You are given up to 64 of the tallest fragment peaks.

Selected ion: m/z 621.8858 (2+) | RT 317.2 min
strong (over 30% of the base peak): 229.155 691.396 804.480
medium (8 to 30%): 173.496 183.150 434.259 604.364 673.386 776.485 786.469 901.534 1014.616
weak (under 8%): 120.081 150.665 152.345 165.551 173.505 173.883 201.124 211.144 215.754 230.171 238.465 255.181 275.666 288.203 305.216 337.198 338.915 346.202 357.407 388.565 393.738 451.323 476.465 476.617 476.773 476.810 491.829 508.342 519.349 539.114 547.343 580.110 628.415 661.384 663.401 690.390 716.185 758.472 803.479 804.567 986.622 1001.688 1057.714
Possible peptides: {"(tmtpro)-ELGSLPLPL": "99%"}
PTMs: a TMTpro tag on the N-terminus | Molecular formula: C52[13C]7H100N10[15N]2O16 | Calculated monoisotopic mass: 1241.7556 Da | Mass error: +1.2 ppm | Bonds covered: 7 of 8 | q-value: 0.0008 | Precursor neutral mass: 1241.757 Da | Order taken from the database: P8-L9
Peak labels: {"229.16": "y2", "804.48": "b5", "691.40": "b4", "673.39": "b4-H2O", "786.47": "b5-H2O", "776.49": "a5", "1014.62": "b7", "604.36": "b3", "434.26": "b1", "901.53": "b6", "547.34": "b2", "663.40": "a4", "986.62": "a7", "211.14": "y2-H2O", "305.22": "cleaved tag", "519.35": "a2", "201.12": "int(SL)"}

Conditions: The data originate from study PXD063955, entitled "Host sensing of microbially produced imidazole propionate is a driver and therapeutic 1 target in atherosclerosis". The sample analysed here came from Mus musculus. Peptides were produced with trypsin as the protease. MS/MS on Orbitrap Fusion, fragmentation by HCD.